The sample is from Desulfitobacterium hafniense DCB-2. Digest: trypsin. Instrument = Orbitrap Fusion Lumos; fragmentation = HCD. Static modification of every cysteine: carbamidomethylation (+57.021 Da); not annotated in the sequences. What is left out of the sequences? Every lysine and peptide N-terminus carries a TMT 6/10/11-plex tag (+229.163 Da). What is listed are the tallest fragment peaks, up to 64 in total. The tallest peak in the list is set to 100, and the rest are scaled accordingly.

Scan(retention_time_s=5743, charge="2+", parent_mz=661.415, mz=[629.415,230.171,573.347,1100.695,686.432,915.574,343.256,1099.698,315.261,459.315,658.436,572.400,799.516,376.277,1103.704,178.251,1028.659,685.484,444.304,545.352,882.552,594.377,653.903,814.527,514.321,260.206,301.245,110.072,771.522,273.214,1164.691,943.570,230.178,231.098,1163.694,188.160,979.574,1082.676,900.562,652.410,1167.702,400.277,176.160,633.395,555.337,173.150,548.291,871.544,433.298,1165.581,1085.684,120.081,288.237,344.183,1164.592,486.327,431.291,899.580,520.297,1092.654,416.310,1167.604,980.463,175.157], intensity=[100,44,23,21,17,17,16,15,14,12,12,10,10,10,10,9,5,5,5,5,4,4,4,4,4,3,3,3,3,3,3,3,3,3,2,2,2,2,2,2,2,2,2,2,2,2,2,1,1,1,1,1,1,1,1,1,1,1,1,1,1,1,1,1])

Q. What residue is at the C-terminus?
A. Lysine, i.e. K.

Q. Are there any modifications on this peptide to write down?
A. Yes. To be listed: oxidation on M6.

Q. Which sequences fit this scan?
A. ITEILM[Oxidation]K [0.99]

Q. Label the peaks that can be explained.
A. 629.415 is p-CH4SO++, 230.171 is whole tag, 573.347 is b_3+, 686.432 is b_4+, 915.574 is y_6-CH4SO+, 343.256 is b_1+, 315.261 is a_1+, 459.315 is y_2-CH4SO+, 658.436 is a_4+, 572.400 is y_3-CH4SO+, 799.516 is b_5+, 376.277 is y_1+, 685.484 is y_4-CH4SO+, 444.304 is b_2+, 545.352 is a_3+, 882.552 is b_6-CH4SO+, 814.527 is y_5-CH4SO+, 771.522 is a_5+, 979.574 is y_6+, 652.410 is p-H2O++, 555.337 is b_3-H2O+, 344.183 is internal TEI, 416.310 is a_2+

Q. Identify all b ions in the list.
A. b1, b2, b3, b4 and b5.

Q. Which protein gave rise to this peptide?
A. ATPase AAA-2 domain protein (Dhaf_0389, B8G1T3), residues 730 to 736.